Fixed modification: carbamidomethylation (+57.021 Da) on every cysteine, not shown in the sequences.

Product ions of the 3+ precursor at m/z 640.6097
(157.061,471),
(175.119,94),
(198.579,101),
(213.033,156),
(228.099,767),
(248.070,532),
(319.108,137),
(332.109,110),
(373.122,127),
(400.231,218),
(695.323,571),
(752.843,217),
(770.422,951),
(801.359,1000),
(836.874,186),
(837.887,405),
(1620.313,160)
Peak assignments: y1 +R at 175.12, y3 +PQ at 400.23, y7 at 770.42, y13++ at 695.32, y14++ +D at 752.84, y15++ +P at 801.36, y16++ +A at 836.87, b2 +SC at 248.07, b3 +A at 319.11
Peptide call: SCAPDCGGGCKPATTPQR
Confidence: 90%
PTMs: only the fixed ones | Chemical formula: C74H122N26O28S3 | Explained intensity: 63% | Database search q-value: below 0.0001 | Protein match: Uncharacterized protein (PANT1444_LOCUS1720, A0A7S0HCT9) | Organism: Phaeocystis antarctica | Residues the ladder does not order: S1-C2, C6-K11, P12-T15, P16-Q17

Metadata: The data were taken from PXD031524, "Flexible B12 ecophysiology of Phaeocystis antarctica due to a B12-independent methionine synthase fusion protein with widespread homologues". Taxonomy: Phaeocystis antarctica. Cleaved with trypsin. Which instrument? Q Exactive.